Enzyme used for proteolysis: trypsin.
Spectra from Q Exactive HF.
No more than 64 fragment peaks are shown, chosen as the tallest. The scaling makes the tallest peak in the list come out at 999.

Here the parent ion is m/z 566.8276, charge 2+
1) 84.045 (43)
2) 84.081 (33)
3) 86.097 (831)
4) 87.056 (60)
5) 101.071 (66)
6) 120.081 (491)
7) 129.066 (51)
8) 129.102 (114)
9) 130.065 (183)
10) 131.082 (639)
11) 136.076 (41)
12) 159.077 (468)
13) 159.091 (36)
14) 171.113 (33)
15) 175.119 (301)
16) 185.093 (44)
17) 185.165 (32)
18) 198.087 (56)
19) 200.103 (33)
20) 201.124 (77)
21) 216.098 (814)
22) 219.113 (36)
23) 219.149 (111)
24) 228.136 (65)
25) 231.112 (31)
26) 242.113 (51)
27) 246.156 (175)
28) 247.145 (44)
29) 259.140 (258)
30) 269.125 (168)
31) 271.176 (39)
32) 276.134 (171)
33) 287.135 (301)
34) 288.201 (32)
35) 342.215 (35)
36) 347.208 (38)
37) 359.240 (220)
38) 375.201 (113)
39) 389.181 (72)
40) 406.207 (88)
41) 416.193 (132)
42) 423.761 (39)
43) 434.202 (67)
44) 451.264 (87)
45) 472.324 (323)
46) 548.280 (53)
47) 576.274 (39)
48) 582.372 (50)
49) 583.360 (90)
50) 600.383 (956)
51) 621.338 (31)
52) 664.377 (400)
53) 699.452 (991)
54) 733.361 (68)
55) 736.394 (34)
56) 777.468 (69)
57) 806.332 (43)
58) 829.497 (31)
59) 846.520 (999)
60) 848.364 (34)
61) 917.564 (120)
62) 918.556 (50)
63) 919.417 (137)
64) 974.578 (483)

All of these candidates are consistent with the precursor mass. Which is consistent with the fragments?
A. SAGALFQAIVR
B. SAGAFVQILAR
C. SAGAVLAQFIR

SAGAFVQILAR, choice B.

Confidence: firm
Marked peaks: {"y(1)": 175.119, "y(2)": 246.156, "y(3)": 359.240, "y(4)": 472.324, "y(5)": 600.383, "y(6)": 699.452, "y(7)": 846.520, "y(7)^2+": 423.761, "y(8)": 917.564, "y(9)": 974.578, "b(2)": 159.077, "b(3)": 216.098, "b(4)": 287.135, "b(5)": 434.202, "y(3)-NH3": 342.215, "y(5)-NH3": 583.360, "y(7)-NH3": 829.497, "b(3)-H2O": 198.087, "b(4)-H2O": 269.125, "b(5)-H2O": 416.193, "a(2)": 131.082, "a(4)": 259.140, "a(5)": 406.207, "internal-AG": 129.066, "internal-AGA": 200.103, "internal-AF": 219.113, "internal-FV-CO": 219.149, "internal-VQ": 228.136, "internal-FV": 247.145, "internal-GAF": 276.134, "internal-FVQ": 375.201, "Q-NH3 immonium": 84.045, "L/I immonium": 86.097, "Q immonium": 101.071, "F immonium": 120.081}